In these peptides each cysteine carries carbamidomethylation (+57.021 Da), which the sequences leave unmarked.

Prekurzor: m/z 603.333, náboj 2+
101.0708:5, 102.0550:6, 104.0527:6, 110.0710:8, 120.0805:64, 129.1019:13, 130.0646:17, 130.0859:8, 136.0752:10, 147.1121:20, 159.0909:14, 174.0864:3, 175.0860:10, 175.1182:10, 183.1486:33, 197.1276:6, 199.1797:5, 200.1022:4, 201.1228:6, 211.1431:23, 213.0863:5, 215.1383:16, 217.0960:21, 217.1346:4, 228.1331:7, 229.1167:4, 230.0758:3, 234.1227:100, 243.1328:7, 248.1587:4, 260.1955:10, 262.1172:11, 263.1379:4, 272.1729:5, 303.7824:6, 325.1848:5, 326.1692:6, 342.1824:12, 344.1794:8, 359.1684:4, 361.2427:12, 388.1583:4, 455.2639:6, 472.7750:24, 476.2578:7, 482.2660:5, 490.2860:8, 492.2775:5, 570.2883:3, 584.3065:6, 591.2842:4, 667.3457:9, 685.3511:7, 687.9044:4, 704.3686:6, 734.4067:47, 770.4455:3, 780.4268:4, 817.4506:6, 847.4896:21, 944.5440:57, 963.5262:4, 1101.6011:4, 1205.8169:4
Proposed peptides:
* NFPLMLETLK 0.99
Elemental formula: C56H92N12O15S; Backbone bonds with an ion: 7 of 9; Protein: Retinal dehydrogenase 1-like (LOC116289168, A0A6P8HH62); Observed mass: 1204.651 Da; Order not fixed by the main ion series: N1-F2, M5-L6
Ions assigned: 102.0550 is E immonium | 104.0527 is M immonium | 120.0805 is F immonium | 129.1019 is y1-18 | 130.0859 is y1-17 | 147.1121 is y1 | 183.1486 is PL-28 internal | 197.1276 is TL-18 internal | 211.1431 is PL internal | 215.1383 is TL internal | 234.1227 is a2 | 243.1328 is LE internal | 260.1955 is y2 | 262.1172 is b2 | 326.1692 is LET-18 internal | 342.1824 is PLM internal | 344.1794 is LET internal | 359.1684 is b3 | 361.2427 is y3 | 455.2639 is PLML internal | 472.7750 is y8^2 | 490.2860 is y4 | 584.3065 is PLMLE internal | 685.3511 is PLMLET internal | 734.4067 is y6 | 847.4896 is y7 | 944.5440 is y8

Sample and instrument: Derived from Actinia fragacea. The sample: extract: SDT buffer protein extract, trypsin digest. The proteins had been digested by trypsin. Acquisition details: instrument Q Exactive HF, fragmentation HCD.